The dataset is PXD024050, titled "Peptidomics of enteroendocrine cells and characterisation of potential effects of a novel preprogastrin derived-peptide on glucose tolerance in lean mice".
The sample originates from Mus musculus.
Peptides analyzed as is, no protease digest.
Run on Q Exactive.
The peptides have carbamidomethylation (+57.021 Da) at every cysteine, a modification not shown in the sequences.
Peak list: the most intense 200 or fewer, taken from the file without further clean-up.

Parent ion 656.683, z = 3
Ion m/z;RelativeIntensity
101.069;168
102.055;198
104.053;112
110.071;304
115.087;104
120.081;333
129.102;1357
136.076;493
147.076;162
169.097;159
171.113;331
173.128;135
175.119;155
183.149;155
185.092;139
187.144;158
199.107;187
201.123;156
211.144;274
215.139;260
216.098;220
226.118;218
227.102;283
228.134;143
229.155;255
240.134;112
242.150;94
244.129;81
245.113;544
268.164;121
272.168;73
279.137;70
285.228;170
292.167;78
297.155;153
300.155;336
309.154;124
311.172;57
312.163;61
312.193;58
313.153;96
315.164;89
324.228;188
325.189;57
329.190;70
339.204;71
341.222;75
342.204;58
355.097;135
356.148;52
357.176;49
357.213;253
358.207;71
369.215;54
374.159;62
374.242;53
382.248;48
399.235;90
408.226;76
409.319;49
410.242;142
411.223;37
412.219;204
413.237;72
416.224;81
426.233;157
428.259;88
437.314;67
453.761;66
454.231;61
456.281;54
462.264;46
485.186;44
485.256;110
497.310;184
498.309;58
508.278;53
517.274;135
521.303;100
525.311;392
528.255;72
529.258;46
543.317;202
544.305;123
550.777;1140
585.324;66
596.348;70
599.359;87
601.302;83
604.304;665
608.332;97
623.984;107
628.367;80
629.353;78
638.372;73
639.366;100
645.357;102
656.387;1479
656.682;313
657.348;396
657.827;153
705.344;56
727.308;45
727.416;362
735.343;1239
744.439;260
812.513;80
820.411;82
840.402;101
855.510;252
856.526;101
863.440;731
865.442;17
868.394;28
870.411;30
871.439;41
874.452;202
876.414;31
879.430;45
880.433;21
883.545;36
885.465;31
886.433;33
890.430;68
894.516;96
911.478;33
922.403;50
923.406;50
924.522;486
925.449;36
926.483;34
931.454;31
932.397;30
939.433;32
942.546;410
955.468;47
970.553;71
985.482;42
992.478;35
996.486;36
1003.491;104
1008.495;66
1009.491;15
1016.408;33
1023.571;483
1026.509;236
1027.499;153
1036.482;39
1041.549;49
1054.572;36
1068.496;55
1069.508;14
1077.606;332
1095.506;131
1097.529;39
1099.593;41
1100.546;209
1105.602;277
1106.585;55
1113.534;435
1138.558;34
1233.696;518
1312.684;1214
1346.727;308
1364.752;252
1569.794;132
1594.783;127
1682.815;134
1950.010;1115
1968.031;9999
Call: (+42.01)-SIRVTQKSYKMSTSGPR 99%
Mods: acetylation on the N-terminus
Monoisotopic mass: 1967.0258 Da
Matched intensity: 48%
Bond coverage: 13 of 16
Interpreted peaks:
  102.055 a1
  104.053 imm(M)
  136.076 imm(Y)
  175.119 y1
  215.139 a2
  272.168 y2
  312.163 y3-NH3
  329.190 y3
  358.207 internal TQK
  399.235 b3
  416.224 y4
  428.259 b7++
  517.274 y5
  544.305 b9-H2O++
  599.359 b5
  604.304 y6
  656.682 prec+++
  727.416 b6
  735.343 y7
  855.510 b7
  863.440 y8
  911.478 y16-NH3++
  924.522 b8-H2O
  942.546 b8
  1008.495 y9-H2O
  1009.491 y9-H2O isotope
  1026.509 y9
  1077.606 a9
  1105.602 b9
  1113.534 y10
  1233.696 b10
  1346.727 b11-H2O
  1364.752 b11
  1569.794 y14
  1968.031 prec